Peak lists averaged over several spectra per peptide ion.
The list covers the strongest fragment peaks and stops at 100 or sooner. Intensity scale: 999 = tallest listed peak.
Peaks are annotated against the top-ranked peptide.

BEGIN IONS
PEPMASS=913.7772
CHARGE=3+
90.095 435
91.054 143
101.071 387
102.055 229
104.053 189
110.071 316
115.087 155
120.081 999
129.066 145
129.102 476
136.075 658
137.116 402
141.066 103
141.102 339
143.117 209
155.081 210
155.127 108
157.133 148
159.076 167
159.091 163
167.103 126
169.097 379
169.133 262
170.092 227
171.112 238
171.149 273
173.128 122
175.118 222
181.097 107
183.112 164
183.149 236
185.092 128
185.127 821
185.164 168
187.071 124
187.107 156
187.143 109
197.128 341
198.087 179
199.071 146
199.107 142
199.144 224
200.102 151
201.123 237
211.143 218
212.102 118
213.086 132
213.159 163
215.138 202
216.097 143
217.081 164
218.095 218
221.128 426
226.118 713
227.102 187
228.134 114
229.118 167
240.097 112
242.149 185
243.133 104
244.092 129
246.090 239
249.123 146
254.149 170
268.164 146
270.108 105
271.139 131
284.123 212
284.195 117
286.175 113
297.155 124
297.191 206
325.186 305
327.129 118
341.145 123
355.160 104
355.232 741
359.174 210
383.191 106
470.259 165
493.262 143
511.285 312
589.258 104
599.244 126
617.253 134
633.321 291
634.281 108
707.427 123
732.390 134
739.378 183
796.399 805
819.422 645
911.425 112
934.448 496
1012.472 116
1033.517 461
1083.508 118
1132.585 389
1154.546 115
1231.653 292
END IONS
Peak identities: 185.127 -> y1 +R[Label:13C(6)15N(4)] | 284.195 -> y2 +V | 355.232 -> y3 +A | 470.259 -> y4 +D | 633.321 -> y5 +Y | 732.390 -> y6 +V | 819.422 -> y7 +S | 934.448 -> y8 +D | 1033.517 -> y9 +V | 1132.585 -> y10 +V | 1231.653 -> y11 +V | 249.123 -> b2 +TF | 634.281 -> b6 | 617.253 -> b6-NH3 | 221.128 -> a2 | 268.164 -> int. SVV-H2O | 271.139 -> int. NGV | 286.175 -> int. SVV | 101.071 -> imm Q | 102.055 -> imm E | 120.081 -> imm F | 136.075 -> imm Y
ID: TFDNGVIC[Carbamidomethyl]ASEQSVVVVDSVYDAVR[Label:13C(6)15N(4)] (0.99)
Formula: C111[13C]6H185N27[15N]4O42S
Monoisotopic mass: 2738.3097 Da
From protein: Bifunctional aldehyde-alcohol dehydrogenase AdhE (adhE, P0A9Q7)
Organism: Escherichia coli
Residues whose order the peaks leave open: T1-F2, D3-V6, I7-V14

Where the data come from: The sample was prepared from Escherichia coli. Fragmentation mode: HCD.